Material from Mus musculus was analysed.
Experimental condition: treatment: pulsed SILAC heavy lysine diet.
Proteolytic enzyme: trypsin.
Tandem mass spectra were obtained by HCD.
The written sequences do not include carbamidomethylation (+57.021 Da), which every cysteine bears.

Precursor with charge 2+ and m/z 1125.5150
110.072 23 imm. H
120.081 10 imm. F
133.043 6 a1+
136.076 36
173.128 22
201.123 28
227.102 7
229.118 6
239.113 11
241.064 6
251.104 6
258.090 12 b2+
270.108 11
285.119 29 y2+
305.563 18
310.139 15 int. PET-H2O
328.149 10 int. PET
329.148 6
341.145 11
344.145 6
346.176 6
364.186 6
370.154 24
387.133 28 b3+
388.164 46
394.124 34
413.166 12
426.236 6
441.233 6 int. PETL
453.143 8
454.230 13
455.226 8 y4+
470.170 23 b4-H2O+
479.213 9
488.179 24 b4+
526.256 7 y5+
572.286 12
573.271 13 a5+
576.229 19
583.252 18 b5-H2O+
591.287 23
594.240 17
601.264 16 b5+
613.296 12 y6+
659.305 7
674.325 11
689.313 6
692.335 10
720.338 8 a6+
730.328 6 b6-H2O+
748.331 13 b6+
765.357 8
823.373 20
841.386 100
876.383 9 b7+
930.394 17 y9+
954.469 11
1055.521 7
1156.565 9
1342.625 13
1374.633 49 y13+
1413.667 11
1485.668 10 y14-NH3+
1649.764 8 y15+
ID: CPETLFQPSFIGMESAGIHE
Match probability: 99%
Elemental formula: C99H148N24O32S2
Precursor mass error: +1.0 ppm
Neutral mass: 2249.015 Da
Specificity: one end was not made by the enzyme
Order not fixed by the main ion series: C1-P2, P8-I11, G12-E14, G17-I18, H19-E20